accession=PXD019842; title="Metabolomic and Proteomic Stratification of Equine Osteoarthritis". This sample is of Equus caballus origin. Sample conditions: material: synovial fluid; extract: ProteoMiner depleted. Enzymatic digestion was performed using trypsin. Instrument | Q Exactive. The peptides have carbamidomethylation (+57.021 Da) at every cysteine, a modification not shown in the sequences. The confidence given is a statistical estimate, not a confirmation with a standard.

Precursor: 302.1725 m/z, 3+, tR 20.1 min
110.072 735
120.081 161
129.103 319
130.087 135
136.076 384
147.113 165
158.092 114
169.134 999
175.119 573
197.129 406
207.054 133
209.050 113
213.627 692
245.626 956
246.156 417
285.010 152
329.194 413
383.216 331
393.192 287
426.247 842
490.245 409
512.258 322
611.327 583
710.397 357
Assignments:
175.119 y1 +R
246.156 y2 +A
383.216 y3 +H
512.258 y4 +E
611.327 y5 +V
710.397 y6 +V
158.092 y1-NH3
110.072 imm(H)
Hits:
1. PPVVEHAR | 0.99
Calculated mass: 903.4926 Da | Matched intensity: 34% | Backbone bonds with an ion: 6 of 7 | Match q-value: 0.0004 | Source protein: Aggrecan core protein (ACAN, F7C3C6) | Protein positions: 2585-2592 | Taxon: Equus caballus | Observed mass: 903.496 Da | Residues the ladder does not order: none